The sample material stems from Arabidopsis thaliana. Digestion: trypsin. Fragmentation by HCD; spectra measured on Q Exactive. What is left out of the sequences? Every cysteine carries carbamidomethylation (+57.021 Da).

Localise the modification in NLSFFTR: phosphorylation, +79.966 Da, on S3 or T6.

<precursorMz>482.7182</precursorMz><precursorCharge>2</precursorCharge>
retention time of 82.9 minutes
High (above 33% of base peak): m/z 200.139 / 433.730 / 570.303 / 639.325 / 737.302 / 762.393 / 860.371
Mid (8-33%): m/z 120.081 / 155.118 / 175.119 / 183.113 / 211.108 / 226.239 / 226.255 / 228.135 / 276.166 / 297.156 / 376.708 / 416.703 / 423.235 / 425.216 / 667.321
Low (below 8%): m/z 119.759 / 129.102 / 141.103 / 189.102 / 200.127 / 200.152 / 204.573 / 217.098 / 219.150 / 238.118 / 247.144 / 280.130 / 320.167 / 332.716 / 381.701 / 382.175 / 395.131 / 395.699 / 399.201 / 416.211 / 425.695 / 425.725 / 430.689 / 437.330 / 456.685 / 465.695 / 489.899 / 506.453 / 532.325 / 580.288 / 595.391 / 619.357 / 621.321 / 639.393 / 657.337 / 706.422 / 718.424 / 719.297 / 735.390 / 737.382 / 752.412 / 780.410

The modification is placed on S3, which gives NLS[Phospho]FFTR. The ion evidence from y2 at 276.166, y3 at 423.235 and y4 at 570.303 matches a modified S3 and not a modification on T6.

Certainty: confident
Fragment annotation:
120.081 imm F
175.119 y1
200.139 a2
211.108 b2-NH3
228.135 b2
276.166 y2
297.156 b3-H3PO4
320.167 y5-H3PO4(2+)
376.708 y6-H3PO4(2+)
395.131 b3
423.235 y3
425.695 y6(2+)
433.730 p-H3PO4(2+)
570.303 y4
639.325 y5-H3PO4
719.297 y5-H2O
737.302 y5
752.412 y6-H3PO4